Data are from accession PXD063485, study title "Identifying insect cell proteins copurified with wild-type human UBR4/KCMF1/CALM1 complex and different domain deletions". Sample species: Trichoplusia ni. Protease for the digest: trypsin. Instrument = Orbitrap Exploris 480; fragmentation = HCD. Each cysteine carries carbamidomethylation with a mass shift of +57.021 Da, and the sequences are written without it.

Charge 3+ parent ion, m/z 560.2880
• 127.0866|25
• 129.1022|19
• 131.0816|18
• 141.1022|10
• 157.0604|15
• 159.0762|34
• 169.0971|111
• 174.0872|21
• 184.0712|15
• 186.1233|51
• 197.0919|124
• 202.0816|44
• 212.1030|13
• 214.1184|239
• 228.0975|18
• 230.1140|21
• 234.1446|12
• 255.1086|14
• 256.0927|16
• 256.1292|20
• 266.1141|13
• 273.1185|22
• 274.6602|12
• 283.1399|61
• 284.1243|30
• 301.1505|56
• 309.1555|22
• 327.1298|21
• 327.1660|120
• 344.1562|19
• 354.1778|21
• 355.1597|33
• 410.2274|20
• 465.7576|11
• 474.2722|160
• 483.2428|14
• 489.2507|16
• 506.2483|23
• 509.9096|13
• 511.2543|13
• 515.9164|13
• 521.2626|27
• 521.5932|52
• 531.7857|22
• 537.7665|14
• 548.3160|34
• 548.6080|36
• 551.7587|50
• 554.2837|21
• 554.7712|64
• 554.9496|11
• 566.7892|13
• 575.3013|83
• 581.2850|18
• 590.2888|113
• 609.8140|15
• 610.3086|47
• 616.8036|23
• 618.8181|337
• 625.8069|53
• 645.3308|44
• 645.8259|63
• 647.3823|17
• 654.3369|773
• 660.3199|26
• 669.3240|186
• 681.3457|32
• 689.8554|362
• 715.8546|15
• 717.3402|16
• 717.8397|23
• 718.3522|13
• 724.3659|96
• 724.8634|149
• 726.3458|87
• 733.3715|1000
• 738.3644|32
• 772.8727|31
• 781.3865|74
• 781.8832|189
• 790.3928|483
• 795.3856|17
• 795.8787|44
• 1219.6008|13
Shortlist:
#1 VNSAASSDRGSVTGRSK - 0.99
Modifications: none
Theoretical neutral mass: 1677.8394 Da
Explained intensity: 77%
Cleavages seen: 11 of 16
Source protein: Lysosomal-trafficking regulator (LOC113497450, A0A7E5VWT8)
Position in protein: 223-239
Taxon: Trichoplusia ni
Precursor neutral mass: 1677.842 Da
Order taken from the database: R9-S11, T13-R15, S16-K17
Labelled peaks: y2 234.1446; y5 548.3160; y5^2 274.6602; y6 647.3823; y9^2 474.2722; y10^2 531.7857; y11^2 575.3013; y12^2 618.8181; y13^2 654.3369; y14^2 689.8554; y15^2 733.3715; y15^3 489.2507; y16^2 790.3928; b2 214.1184; b3 301.1505; y1-18 129.1022; y9-17^2 465.7576; y11-17^2 566.7892; y12-17 1219.6008; y12-18^2 609.8140; y12-17^2 610.3086; y13-18^2 645.3308; y13-17^2 645.8259; y14-17^2 681.3457; y15-18^2 724.3659; y15-17^2 724.8634; y16-18^2 781.3865; y16-17^2 781.8832; b2-17 197.0919; b3-18 283.1399; b3-17 284.1243; b4-18 354.1778; b4-17 355.1597; a2 186.1233; p-18^3 554.2837; internal SA-28 131.0816; internal SA 159.0762; internal NS-28 174.0872; internal NS-18 184.0712; internal NS 202.0816; internal SAA-18 212.1030; internal SAA 230.1140; internal NSA-18 255.1086; internal NSA 273.1185; internal NSAA 344.1562